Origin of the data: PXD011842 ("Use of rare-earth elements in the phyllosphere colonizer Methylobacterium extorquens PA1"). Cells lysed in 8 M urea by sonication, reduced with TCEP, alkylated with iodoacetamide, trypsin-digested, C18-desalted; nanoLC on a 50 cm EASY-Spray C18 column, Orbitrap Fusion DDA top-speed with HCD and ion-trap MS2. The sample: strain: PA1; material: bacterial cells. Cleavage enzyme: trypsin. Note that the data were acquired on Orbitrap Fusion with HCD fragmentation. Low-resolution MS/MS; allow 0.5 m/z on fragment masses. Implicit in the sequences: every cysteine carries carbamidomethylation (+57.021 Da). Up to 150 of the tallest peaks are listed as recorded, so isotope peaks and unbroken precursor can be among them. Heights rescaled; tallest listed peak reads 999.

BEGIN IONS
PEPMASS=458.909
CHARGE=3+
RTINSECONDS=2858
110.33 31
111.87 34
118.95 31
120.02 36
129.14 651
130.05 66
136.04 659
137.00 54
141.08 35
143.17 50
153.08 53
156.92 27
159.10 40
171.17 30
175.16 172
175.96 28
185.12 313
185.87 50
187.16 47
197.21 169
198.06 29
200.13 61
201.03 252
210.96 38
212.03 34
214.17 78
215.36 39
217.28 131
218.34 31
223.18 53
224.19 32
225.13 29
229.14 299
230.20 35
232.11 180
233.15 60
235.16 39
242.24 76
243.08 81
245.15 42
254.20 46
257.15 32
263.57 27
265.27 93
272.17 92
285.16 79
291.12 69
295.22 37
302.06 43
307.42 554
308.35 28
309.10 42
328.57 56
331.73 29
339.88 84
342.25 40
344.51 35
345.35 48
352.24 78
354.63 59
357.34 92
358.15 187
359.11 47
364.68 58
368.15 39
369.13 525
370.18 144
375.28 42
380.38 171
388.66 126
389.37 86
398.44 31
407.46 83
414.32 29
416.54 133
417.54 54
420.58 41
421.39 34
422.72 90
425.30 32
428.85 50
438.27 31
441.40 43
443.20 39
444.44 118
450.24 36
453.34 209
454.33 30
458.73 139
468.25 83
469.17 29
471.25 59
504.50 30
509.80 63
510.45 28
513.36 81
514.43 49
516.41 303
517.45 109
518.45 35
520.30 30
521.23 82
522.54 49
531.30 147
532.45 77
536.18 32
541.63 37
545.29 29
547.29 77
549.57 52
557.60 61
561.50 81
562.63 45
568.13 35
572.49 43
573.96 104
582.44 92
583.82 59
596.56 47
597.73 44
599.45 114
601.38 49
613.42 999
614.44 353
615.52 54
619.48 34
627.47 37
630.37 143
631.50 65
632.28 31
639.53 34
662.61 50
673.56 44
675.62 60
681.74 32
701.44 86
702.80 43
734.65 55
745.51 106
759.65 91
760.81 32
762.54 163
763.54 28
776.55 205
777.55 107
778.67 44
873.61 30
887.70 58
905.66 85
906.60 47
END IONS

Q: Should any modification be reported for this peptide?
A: Nope.

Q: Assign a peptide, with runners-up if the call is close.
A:
* KLDLEYPFHGR (confidence 0.99)

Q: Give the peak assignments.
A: 136.04 -> imm Y | 175.16 -> y1 | 185.12 -> y3^2+ | 232.11 -> y2 | 242.24 -> b2 | 307.42 -> y5^2+ | 357.34 -> b3 | 369.13 -> y3 | 370.18 -> y3 isotope | 388.66 -> y6^2+ | 416.54 -> y10^3+ | 516.41 -> y4 | 517.45 -> y4 isotope | 599.45 -> b5 | 613.42 -> y5 | 614.44 -> y5 isotope | 762.54 -> b6 | 763.54 -> b6 isotope | 776.55 -> y6 | 777.55 -> y6 isotope | 905.66 -> y7 | 906.60 -> y7 isotope

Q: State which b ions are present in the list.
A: b2, b3, b5 and b6.

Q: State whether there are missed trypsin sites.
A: After K1; 1 in total.